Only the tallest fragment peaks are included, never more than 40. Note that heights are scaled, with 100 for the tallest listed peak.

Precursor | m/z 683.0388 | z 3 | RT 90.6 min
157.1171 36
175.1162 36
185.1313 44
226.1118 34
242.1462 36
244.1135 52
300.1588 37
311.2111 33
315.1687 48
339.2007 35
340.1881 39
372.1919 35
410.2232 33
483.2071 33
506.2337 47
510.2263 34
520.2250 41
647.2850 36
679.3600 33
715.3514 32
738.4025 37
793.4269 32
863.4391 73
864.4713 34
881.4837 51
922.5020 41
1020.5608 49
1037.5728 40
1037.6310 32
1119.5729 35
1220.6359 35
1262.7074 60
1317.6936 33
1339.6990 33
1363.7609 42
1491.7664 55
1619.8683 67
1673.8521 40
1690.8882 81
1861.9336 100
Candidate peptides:
1. LATAAQQTPQPPLNLRGDR - very strong, 99%
Elemental formula: C87H147N29O28
Precursor mass error: -1.2 ppm
Backbone bonds with an ion: 9 of 18
Precursor neutral mass: 2046.095 Da
Interpreted peaks: y1 = 175.1162 | b2 = 185.1313 | ATAA internal = 315.1687 | b4-H2O = 339.2007 | TAAQ internal = 372.1919 | b9-H2O = 864.4713 | y16²⁺ = 881.4837 | y9-NH3 = 1020.5608 | y9 = 1037.5728 | y11 = 1262.7074 | b13 = 1317.6936 | y12 = 1363.7609 | y14 = 1619.8683 | y15-NH3 = 1673.8521 | y15 = 1690.8882

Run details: Enzyme used for proteolysis: trypsin. Note that the instrument was TripleTOF 5600.